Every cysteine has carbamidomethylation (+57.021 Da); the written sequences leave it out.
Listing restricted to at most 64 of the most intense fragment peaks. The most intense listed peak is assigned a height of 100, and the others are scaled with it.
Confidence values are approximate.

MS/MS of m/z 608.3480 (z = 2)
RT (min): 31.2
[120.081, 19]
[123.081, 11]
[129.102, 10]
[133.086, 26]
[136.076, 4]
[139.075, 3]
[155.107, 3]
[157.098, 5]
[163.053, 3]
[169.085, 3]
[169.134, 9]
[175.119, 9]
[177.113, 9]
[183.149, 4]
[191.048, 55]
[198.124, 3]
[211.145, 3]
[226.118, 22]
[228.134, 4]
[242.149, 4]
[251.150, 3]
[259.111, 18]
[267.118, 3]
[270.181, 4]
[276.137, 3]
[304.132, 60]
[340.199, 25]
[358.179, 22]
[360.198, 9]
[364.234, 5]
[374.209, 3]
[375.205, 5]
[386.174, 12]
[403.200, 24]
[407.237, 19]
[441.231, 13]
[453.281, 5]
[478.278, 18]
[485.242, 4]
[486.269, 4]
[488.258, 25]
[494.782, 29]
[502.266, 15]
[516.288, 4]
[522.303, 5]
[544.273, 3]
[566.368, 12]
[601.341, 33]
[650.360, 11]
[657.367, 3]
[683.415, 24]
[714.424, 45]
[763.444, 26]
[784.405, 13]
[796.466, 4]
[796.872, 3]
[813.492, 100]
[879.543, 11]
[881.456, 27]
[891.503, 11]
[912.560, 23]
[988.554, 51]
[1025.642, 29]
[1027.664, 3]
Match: [Carbamyl]-M[Oxidation]LVVLLQANR
Certainty: near certain
Modifications: carbamylation on the N-terminus and oxidation on M1
Backbone bonds with an ion: 8 of 9
From protein: Annexin A5 (ANXA5, P08758)
Protein positions: 152-161
Protein's organism: Homo sapiens
Neutral mass: 1214.681 Da
Order taken from the database: A8-N9
Marked peaks: 163.053 is a1; 175.119 is y1; 191.048 is b1; 242.149 is int(LQ); 276.137 is a2; 304.132 is b2; 360.198 is y3; 375.205 is a3; 403.200 is b3; 488.258 is y4; 502.266 is b4; 601.341 is y5; 714.424 is y6; 796.466 is y7-NH3; 813.492 is y7; 912.560 is y8; 1025.642 is y9

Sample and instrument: The sample is from Homo sapiens. Conditions of this sample: run type: fraction series; strain: HEK293; material: cells; fraction: 08. The peptides result from digestion with trypsin. Spectra were acquired by HCD fragmentation.